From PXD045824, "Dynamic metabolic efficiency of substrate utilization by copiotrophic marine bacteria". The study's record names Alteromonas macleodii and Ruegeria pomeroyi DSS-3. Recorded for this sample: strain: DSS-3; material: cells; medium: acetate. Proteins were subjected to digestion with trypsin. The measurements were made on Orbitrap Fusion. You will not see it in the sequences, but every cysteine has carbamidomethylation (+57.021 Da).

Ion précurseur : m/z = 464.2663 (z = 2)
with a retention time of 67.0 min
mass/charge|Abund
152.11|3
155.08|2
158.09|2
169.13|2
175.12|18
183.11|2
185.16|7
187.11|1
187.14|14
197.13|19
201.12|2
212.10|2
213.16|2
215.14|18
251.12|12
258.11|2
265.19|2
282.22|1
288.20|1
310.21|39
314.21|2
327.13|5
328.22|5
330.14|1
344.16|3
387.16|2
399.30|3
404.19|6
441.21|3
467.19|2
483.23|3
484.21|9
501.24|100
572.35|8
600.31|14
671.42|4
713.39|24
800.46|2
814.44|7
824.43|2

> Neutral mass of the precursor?
From (m/z − 1.00728) × 2 we get 926.518 Da.

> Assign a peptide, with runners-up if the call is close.
LTLVPGGDR
Confidence in the match: 0.99
Close rivals: none

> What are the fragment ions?
y5: 501.24
b3-H2O: 310.21
y7: 713.39
b2-H2O: 197.13
y1: 175.12
b2: 215.14
y6: 600.31
a2: 187.14
y5++: 251.12
y5-NH3: 484.21
internal LV-CO: 185.16
y8: 814.44
y4: 404.19
b3: 328.22
internal PGGD: 327.13
y5-H2O: 483.23
internal TLV: 314.21
y1-NH3: 158.09
internal LV: 213.16
y4-NH3: 387.16
internal PGG: 212.10
internal PG: 155.08
y3-NH3: 330.14

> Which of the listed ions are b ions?
b2 and b3.

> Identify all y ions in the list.
y1, y4, y5, y6, y7 and y8.

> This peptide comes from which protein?
L-threonine aldolase, low-specificity, putative (SPO3156, Q5LNP7, Ruegeria pomeroyi), residues 103 to 111.

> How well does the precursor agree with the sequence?
Against the calculated m/z of 464.2665, the error is -0.5 ppm.